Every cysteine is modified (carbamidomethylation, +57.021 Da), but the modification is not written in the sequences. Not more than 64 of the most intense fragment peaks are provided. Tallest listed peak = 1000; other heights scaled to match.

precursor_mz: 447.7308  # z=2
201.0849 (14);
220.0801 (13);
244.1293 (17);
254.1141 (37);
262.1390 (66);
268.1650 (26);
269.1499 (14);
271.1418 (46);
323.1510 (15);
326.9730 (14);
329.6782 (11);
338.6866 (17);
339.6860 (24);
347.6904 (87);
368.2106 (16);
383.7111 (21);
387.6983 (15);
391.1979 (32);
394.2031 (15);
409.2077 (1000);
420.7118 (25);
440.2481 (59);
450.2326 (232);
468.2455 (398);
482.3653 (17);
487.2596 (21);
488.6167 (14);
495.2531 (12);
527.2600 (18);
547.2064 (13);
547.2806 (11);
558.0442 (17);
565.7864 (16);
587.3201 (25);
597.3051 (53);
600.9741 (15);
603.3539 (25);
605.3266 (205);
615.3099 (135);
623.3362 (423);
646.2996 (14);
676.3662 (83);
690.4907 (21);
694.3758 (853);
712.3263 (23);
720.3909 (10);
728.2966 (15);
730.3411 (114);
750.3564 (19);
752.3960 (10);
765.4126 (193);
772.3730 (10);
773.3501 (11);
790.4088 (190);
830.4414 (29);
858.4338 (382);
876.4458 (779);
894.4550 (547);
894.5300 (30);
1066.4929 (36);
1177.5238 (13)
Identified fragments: y2 +DK at 262.1390, y3 +F at 409.2077, y4 +K(+86.04) at 623.3362, y5 +A at 694.3758, y5++ at 347.6904, y6 +A at 765.4126, b2 +EA at 201.0849, y3-H2O at 391.1979, y4-H2O at 605.3266, y5-H2O at 676.3662, y5-H2O++ at 338.6866, b3-H2O at 254.1141, b4-H2O at 468.2455, b5-H2O at 615.3099, b6-H2O at 730.3411, a3 at 244.1293, precursor at 894.4550
Shortlist:
1. EAAK(+86.04)FDK | 90%
PTMs: hydroxyisobutyrylation on K4; Molecular formula: C40H63N9O14; Theoretical neutral mass: 893.4494 Da; Error: -2.7 ppm; Matched intensity: 64%; Bond coverage: 5 of 6; Organism: Mus musculus; Order not shown by the fragments: D6-K7

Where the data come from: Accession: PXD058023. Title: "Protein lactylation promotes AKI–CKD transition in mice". The sample analysed here came from Mus musculus. The study asks whether protein lactylation drives the transition from acute kidney injury to chronic kidney disease in mice. Severe and moderate ischemic AKI models (35 or 25 min bilateral renal ischemia) were compared, and the lactylome of kidney tissue was profiled over time after injury. Conditions of this sample: material: kidney. The digesting enzyme was trypsin. Mass spectrometer used: timsTOF Pro. These are deconvoluted peaks, so an ion of higher charge, the precursor included, can appear at its 1+ m/z.